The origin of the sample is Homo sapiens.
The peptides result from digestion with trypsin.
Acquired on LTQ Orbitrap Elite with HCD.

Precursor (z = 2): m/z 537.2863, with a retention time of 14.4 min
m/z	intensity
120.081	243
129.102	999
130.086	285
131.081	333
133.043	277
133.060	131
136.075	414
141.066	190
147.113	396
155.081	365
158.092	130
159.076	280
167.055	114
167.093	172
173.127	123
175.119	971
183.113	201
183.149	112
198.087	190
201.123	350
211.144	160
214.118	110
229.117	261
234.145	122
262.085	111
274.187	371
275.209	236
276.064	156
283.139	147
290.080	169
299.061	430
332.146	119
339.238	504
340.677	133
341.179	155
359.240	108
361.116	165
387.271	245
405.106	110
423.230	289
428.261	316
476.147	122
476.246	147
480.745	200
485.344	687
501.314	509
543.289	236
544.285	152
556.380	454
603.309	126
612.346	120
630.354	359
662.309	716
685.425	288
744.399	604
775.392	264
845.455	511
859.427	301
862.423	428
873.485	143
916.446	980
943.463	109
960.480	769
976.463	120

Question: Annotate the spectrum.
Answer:
y1 +K: 147.113
y2 +K: 275.209
y4 +PL: 485.344
y5 +A: 556.380
y6 +E: 685.425
y7 +C[Carbamidomethyl]: 845.455
y7^2+: 423.230
y8 +D: 960.480
y8^2+: 480.745
b2 +ID: 229.117
y1-H2O: 129.102
y1-NH3: 130.086
y8-NH3: 943.463
a2: 201.123
int. PLK: 339.238
int. C[Carbamidomethyl]EA: 361.116
int. DC[Carbamidomethyl]E: 405.106
int. DC[Carbamidomethyl]EA: 476.147
immonium C(cam): 133.043

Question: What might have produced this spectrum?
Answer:
1. IDC[Carbamidomethyl]EAPLKK (very high)
Probably mixed in: GTGDNENLVR [z=2] - b2 159.076, y1 175.119, y2 274.187, y3 387.271, y4 501.314, y5 630.354, y6 744.399, y7 859.427, y8 916.446